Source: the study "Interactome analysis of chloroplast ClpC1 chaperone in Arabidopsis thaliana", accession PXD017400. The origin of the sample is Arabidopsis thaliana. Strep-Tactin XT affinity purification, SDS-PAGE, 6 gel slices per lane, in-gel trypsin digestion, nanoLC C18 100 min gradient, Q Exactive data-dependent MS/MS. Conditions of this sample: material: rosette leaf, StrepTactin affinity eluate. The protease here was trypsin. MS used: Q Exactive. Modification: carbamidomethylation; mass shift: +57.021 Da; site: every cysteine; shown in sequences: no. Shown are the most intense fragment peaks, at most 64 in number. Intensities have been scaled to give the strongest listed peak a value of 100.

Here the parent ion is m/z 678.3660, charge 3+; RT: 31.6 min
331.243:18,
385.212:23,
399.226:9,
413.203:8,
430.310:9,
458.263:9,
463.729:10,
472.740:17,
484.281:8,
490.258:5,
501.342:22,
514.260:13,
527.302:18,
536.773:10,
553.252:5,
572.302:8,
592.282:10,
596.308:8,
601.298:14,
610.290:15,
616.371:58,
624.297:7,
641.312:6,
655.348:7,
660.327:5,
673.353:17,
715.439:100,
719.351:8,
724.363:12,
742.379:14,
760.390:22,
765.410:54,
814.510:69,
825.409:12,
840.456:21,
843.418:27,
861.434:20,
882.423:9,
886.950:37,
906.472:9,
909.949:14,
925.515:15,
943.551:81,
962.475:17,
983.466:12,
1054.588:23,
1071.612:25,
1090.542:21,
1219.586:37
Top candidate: TKDLGGTSTTQEVVDAVIAK
Conf.: 0.99
Error: +3.6 ppm
Intensity explained: 69%
Bond coverage: 12 of 19
Taxon: Arabidopsis thaliana
Order taken from the database: T1-L4, V17-K20
What each peak is:
430.310 y4
501.342 y5 +A
616.371 y6 +D
715.439 y7 +V
814.510 y8 +V
943.551 y9 +E
1071.612 y10 +Q
458.263 b4
572.302 b6 +GG
673.353 b7 +T
760.390 b8 +S
861.434 b9 +T
962.475 b10 +T
1090.542 b11 +Q
1219.586 b12 +E
610.290 b12^2+
1054.588 y10-NH3
527.302 y10-H2O^2+
655.348 b7-H2O
742.379 b8-H2O
843.418 b9-H2O
472.740 b10-H2O^2+
536.773 b11-H2O^2+
601.298 b12-H2O^2+
385.212 VVDA internal
399.226 DAVI internal